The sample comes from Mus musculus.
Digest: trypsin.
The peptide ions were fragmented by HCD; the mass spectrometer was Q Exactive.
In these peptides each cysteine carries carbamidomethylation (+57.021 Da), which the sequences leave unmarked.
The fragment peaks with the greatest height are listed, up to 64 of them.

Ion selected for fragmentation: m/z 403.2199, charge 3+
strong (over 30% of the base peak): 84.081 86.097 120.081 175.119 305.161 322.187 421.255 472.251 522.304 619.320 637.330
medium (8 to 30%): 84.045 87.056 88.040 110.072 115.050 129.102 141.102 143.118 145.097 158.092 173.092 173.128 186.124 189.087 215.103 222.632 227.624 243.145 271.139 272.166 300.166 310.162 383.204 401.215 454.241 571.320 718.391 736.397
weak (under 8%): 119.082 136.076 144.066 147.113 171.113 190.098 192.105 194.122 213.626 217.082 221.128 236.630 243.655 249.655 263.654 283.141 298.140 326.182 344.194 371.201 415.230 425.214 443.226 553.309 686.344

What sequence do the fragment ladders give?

The precursor at m/z 403.2199 with charge 3+ has a neutral mass of 1206.638 Da.

y series, read from the C-terminus, starting from water plus a proton (19.018):
y1 175.119: +156.101 = R
y2 322.187: +147.068 = F
y3 421.255: +99.068 = V
y4 522.304: +101.049 = T
y5 637.330: +115.026 = D
y6 736.397: +99.067 = V
Spacing between the final y ion and MH+: 471.25 = an unassigned stretch

Reading from the N-terminal end, the b series starts at a proton (1.007):
b2 300.166: +299.159 = tentatively L/I + W, order unknown
b3 401.215: +101.049 = T
b4 472.251: +71.036 = A
b5 571.320: +99.069 = V
b6 686.344: +115.024 = D

So far the sequence reads {299.159}TAVDTVFR, with masses in place of the unread parts.

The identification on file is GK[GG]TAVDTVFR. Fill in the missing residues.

299.159 Da is GK[GG], whose residues add up to 299.159.
Its calculated mass is 1206.636 Da, and the precursor gives 1206.638.

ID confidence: very high, 99%
What each peak is: y5 637.330, y2 322.187, y4 522.304, y3 421.255, y1 175.119, y5-H2O 619.320, b4 472.251, y2-NH3 305.161, imm F 120.081, b3 401.215, b4-H2O 454.241, y6 736.397, int(TA) 173.092, b2 300.166, y6-H2O 718.391, int(TA-CO) 145.097, b3-H2O 383.204, int(AV-CO) 143.118, b5 571.320, int(DT-CO) 189.087, imm D 88.040, int(VD) 215.103, b4-H2O++ 227.624, y5-H2O++ 310.162, y1-NH3 158.092, b3-H2O++ 192.105, int(K[GG]T-H2O) 326.182, int(DT) 217.082, int(K[GG]TA) 415.230, b6 686.344, int(K[GG]T) 344.194, int(AV) 171.113, b4++ 236.630, b5-H2O 553.309, b2-NH3 283.141